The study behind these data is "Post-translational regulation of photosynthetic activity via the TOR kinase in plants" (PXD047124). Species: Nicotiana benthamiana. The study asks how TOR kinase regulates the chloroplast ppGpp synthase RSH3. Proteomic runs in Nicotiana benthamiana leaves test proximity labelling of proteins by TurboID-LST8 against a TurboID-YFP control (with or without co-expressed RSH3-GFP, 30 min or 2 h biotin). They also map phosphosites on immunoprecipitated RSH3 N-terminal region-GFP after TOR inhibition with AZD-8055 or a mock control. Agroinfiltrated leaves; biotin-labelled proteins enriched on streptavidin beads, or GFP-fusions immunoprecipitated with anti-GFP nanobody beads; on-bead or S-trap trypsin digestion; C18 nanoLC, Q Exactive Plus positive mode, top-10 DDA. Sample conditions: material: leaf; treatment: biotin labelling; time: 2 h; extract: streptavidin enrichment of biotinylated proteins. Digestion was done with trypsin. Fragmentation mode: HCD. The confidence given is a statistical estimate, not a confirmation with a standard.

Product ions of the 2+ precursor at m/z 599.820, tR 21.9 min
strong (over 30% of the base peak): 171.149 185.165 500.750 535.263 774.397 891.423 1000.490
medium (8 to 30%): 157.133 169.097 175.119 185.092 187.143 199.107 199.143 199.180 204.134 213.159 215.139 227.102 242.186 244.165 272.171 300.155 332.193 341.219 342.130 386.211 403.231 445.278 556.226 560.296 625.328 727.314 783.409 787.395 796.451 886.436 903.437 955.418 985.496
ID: VVPEDVDIQGK
P(correct): 99%
Modified residues: none
Formula: C52H87N13O19
Calculated mass: 1197.6241 Da
Cleavages seen: 6 of 10
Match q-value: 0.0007
Neutral mass: 1197.625 Da
Order not fixed by the main ion series: D5-D7, G10-K11
Annotation: 204.134 [y2 +GK]; 332.193 [y3 +Q]; 445.278 [y4 +I]; 774.397 [y7 +DVD]; 903.437 [y8 +E]; 1000.490 [y9 +P]; 500.750 [y9²⁺]; 199.143 [b2 +VV]; 171.149 [a2]; 342.130 [internal PED]; 556.226 [internal PEDVD]